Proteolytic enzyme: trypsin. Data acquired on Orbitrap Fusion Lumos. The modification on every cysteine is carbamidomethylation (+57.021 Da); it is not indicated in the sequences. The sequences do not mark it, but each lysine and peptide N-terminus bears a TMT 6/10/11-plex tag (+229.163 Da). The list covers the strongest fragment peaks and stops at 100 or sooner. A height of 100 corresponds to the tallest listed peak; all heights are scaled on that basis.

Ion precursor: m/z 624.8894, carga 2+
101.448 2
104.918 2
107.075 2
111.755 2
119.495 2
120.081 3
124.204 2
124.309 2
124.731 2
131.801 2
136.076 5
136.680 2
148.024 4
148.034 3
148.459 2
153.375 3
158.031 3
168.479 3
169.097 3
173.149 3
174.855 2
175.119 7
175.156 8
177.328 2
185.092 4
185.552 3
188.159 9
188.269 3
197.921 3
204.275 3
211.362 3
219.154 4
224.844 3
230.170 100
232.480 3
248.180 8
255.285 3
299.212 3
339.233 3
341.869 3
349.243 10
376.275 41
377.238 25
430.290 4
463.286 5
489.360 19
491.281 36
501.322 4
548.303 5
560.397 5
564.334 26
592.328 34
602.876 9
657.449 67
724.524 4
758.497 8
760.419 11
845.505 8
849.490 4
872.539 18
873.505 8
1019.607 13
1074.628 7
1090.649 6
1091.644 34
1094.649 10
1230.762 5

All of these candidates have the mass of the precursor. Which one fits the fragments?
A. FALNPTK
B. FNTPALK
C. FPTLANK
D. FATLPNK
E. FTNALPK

Answer B: FNTPALK.

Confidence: 99%
Assignments:
- 376.275: y_1
- 489.360: y_2
- 560.397: y_3
- 657.449: y_4
- 758.497: y_5
- 872.539: y_6
- 377.238: b_1
- 491.281: b_2
- 592.328: b_3
- 760.419: b_5
- 873.505: b_6
- 349.243: a_1
- 463.286: a_2
- 564.334: a_3
- 845.505: a_6
- 169.097: int. PA
- 120.081: imm. F
- 230.170: cleaved tag